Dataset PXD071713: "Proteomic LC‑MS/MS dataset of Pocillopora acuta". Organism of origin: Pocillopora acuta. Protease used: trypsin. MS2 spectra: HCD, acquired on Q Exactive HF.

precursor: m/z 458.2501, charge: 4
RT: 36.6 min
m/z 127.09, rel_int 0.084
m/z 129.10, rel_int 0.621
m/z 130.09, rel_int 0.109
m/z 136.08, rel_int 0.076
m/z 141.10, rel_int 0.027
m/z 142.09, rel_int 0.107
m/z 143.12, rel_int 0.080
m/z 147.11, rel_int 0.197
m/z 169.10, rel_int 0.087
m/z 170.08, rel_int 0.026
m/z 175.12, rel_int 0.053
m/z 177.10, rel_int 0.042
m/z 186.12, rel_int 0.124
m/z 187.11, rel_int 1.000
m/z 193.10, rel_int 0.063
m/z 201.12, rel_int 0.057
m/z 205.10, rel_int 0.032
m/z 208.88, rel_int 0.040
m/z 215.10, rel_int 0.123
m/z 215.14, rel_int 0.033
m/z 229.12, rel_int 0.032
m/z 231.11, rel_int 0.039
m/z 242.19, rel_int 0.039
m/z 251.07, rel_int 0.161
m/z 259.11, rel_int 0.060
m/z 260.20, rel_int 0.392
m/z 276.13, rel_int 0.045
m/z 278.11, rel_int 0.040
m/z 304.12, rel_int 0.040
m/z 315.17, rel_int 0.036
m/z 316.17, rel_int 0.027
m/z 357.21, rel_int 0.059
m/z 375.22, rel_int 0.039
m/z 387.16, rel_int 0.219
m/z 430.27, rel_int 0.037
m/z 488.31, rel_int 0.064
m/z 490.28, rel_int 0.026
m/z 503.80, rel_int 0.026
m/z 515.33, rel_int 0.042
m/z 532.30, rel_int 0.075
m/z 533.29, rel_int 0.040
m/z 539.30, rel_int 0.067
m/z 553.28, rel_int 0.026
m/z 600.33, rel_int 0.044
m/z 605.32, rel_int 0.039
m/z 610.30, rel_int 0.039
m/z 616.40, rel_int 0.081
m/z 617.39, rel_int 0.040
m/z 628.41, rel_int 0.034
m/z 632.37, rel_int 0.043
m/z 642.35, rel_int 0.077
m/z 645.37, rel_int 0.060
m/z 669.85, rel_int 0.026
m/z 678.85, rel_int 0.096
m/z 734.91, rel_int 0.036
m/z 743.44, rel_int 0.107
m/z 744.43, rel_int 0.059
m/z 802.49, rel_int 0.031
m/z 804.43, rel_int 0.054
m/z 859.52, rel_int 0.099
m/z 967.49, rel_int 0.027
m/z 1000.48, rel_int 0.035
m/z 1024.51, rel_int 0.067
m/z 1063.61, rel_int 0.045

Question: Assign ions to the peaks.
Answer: 187.11: a2, 129.10: y1-H2O, 260.20: y2, 147.11: y1, 186.12: GK internal, 215.10: b2, 130.09: y1-NH3, 859.52: y8, 616.40: y5, 642.35: y12++, 136.08: imm. Y, 539.30: y15+++, 488.31: y4, 357.21: y3-H2O, 201.12: LD-CO internal, 1063.61: y10, 177.10: FG-CO internal, 278.11: GYG internal, 242.19: y2-H2O, 375.22: y3, 430.27: y8++, 734.91: y14++, 229.12: LD internal, 205.10: FG internal, 802.49: y7, 490.28: y14+++, 503.80: y9++

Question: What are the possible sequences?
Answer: DVFGKGYGFGSVKLDLK - 99%